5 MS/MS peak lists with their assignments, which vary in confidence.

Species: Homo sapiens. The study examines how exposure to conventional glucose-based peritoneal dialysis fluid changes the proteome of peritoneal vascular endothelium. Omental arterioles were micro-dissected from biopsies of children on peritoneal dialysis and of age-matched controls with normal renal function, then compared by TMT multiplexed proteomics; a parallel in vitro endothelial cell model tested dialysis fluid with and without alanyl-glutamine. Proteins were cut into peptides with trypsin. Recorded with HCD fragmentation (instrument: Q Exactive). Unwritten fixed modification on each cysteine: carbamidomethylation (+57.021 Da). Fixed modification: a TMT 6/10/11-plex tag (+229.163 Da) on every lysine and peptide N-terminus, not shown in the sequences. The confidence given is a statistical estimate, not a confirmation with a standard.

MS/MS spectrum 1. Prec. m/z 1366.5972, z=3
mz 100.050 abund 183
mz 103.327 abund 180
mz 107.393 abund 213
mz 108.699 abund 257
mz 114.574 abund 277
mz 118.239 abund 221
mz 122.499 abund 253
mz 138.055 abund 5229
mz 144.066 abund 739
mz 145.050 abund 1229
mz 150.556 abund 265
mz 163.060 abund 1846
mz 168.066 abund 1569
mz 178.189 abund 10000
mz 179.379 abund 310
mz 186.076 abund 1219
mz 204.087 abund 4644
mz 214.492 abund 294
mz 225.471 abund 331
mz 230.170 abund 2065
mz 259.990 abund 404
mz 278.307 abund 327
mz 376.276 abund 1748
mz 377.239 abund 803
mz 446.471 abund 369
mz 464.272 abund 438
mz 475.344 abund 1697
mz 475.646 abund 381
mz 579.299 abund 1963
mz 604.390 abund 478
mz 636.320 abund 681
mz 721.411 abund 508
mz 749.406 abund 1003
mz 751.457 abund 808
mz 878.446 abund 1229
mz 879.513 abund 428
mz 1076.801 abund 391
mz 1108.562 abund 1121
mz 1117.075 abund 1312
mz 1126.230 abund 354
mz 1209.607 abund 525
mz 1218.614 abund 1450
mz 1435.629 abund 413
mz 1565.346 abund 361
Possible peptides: {"FSDGLESN(HexNAc2Hex9)SSTQFEVK": "90%"}
PTMs: an N-glycan of composition HexNAc2Hex9 on N8 | Neutral mass: 4096.770 Da
Marked peaks: 376.276 is y1, 475.344 is y2, 604.390 is y3, 751.457 is y4, 879.513 is y5, 377.239 is b1, 464.272 is b2, 579.299 is b3, 636.320 is b4, 749.406 is b5, 878.446 is b6, 721.411 is a5, 138.055 is ox HexNAc fragment, 144.066 is ox HexNAc fragment, 168.066 is ox HexNAc-2H2O, 186.076 is ox HexNAc-H2O, 204.087 is ox HexNAc, 1117.075 is Y0^2+, 1218.614 is Y1^2+, 230.170 is tag ion

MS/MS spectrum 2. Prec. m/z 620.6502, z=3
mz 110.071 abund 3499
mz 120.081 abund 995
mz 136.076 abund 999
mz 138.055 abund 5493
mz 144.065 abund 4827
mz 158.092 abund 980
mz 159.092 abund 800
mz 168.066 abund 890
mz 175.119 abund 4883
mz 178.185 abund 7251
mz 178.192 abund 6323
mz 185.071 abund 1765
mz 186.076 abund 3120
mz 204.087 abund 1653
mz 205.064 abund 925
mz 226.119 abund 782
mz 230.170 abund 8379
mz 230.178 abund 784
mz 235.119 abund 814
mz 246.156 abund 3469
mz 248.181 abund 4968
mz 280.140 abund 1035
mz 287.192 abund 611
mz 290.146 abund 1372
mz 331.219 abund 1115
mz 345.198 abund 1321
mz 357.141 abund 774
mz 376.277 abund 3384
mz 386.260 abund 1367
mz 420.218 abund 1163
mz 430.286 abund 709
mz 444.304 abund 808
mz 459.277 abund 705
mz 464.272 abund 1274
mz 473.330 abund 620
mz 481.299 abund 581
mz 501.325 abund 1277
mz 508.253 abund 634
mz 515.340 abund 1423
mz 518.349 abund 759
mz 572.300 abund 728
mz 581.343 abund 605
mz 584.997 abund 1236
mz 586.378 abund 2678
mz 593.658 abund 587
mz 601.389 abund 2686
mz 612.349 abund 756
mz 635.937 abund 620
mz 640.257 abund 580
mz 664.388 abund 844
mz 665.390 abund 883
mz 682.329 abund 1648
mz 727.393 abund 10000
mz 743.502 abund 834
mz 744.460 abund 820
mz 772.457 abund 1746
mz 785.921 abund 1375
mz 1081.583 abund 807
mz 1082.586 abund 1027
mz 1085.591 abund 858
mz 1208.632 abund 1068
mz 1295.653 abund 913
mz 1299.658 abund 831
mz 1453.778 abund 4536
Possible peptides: {"TIAAWPHSDAR plus O-linked sugar of composition HexNAc2 (+406.159 Da), site not determined": "90%"}
Neutral mass: 1858.929 Da
Marked peaks: 175.119 is y1, 246.156 is y2, 682.329 is y6, 331.219 is b1, 444.304 is b2, 515.340 is b3, 586.378 is b4, 772.457 is b5, 1208.632 is b9, 158.092 is y1-17, 744.460 is a5, 138.055 is ox HexNAc fragment, 144.065 is ox HexNAc fragment, 168.066 is ox HexNAc-2H2O, 186.076 is ox HexNAc-H2O, 204.087 is ox HexNAc, 727.393 is Y0^2+, 1453.778 is Y0, 235.119 is int PH, 110.071 is Imm-H, 159.092 is Imm-W, 230.170 is tag ion

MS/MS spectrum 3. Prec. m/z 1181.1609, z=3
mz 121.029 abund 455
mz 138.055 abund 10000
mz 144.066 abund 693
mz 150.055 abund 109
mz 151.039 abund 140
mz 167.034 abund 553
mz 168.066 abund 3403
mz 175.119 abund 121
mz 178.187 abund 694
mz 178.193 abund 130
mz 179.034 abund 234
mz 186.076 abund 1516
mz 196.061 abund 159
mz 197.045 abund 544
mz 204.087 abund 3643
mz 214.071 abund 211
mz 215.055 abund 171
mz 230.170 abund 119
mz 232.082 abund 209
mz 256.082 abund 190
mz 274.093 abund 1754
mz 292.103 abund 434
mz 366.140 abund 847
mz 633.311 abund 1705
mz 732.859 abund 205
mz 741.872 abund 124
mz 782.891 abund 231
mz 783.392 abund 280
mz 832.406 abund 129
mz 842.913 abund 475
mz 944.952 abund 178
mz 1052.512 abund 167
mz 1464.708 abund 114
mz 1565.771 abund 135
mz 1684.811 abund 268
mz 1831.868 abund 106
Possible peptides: unassigned
Neutral mass: 3540.461 Da

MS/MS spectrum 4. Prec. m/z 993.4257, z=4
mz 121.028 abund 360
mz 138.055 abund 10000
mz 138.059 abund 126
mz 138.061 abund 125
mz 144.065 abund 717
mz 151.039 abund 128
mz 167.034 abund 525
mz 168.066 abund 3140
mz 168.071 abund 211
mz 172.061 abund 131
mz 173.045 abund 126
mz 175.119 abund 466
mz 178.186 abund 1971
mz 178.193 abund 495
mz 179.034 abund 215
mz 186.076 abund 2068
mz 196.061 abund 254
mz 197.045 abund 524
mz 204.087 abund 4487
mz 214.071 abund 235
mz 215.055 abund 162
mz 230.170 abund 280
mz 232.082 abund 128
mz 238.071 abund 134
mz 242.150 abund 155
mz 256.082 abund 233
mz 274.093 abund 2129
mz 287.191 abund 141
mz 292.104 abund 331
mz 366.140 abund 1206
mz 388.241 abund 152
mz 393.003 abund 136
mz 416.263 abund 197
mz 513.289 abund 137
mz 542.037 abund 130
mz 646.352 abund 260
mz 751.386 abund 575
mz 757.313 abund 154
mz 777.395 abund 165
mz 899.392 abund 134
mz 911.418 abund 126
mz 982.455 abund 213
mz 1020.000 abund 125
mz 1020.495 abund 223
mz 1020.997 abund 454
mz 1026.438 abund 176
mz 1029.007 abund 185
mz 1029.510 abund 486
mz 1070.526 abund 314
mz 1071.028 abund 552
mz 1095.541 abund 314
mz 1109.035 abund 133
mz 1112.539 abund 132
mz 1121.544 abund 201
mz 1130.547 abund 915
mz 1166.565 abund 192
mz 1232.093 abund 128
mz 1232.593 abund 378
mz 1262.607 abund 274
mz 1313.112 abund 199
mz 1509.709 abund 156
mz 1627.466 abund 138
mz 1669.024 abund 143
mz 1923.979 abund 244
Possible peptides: {"GTFTDCALAN(HexNAc4Hex5NeuAc1)MTEQIR": "90%"}
PTMs: an N-glycan of composition HexNAc4Hex5NeuAc1 on N10 | Neutral mass: 3969.674 Da
Marked peaks: 175.119 is y1, 416.263 is y3, 646.352 is y5, 777.395 is y6, 287.191 is b1, 388.241 is b2, 751.386 is b5, 911.418 is b6, 982.455 is b7, 1095.541 is b8, 1166.565 is b9, 1262.607 is b10-18, 138.055 is ox HexNAc fragment, 144.065 is ox HexNAc fragment, 168.066 is ox HexNAc-2H2O, 186.076 is ox HexNAc-H2O, 204.087 is ox HexNAc, 274.093 is ox NeuAc-H2O, 292.104 is ox NeuAc, 366.140 is ox HexHexNAc, 1029.007 is Y0^2+, 1130.547 is Y1^2+, 1232.093 is Y2^2+, 1313.112 is Y3^2+, 242.150 is int QI, 230.170 is tag ion

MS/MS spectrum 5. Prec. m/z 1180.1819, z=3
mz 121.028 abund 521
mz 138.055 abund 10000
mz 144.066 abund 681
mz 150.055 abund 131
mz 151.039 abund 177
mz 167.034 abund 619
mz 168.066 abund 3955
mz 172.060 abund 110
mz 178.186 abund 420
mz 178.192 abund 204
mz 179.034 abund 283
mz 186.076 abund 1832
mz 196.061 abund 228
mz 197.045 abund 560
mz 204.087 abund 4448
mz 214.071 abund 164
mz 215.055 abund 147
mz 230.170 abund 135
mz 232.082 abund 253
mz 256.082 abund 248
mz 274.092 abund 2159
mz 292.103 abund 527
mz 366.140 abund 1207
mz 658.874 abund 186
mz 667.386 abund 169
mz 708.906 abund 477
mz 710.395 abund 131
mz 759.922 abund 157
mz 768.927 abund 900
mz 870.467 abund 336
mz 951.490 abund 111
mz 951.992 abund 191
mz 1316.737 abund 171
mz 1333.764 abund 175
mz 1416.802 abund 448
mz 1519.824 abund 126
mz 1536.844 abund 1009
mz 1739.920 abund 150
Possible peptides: unidentified
Neutral mass: 3537.524 Da